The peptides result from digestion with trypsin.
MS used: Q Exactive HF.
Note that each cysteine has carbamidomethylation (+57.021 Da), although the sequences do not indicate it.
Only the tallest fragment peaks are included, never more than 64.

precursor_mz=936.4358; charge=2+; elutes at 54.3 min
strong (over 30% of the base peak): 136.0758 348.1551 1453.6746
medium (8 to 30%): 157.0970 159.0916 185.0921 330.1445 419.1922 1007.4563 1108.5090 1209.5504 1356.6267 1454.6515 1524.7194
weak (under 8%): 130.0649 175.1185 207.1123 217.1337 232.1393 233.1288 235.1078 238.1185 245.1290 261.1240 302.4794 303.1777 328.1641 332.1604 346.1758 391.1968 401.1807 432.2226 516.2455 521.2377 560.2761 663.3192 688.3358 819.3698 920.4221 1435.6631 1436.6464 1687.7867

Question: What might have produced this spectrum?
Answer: SPYAPFTTSTMQQEAGR
How sure: 99%

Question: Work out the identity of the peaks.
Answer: 175.1185 y1+, 232.1393 y2+, 303.1777 y3+, 432.2226 y4+, 560.2761 y5+, 688.3358 y6+, 819.3698 y7+, 920.4221 y8+, 1007.4563 y9+, 1108.5090 y10+, 1209.5504 y11+, 1356.6267 y12+, 1453.6746 y13+, 1524.7194 y14+, 1687.7867 y15+, 185.0921 b2+, 348.1551 b3+, 419.1922 b4+, 516.2455 b5+, 663.3192 b6+, 1435.6631 y13-H2O+, 1436.6464 y13-NH3+, 330.1445 b3-H2O+, 401.1807 b4-H2O+, 157.0970 a2+, 391.1968 a4+, 207.1123 int YA-CO, 217.1337 int PF-CO, 233.1288 int PY-CO, 235.1078 int YA, 245.1290 int PF, 261.1240 int PY, 328.1641 int PFT-H2O, 332.1604 int PYA, 346.1758 int PFT, 136.0758 immonium Y

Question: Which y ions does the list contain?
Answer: y1, y2, y3, y4, y5, y6, y7, y8, y9, y10, y11, y12, y13, y14 and y15.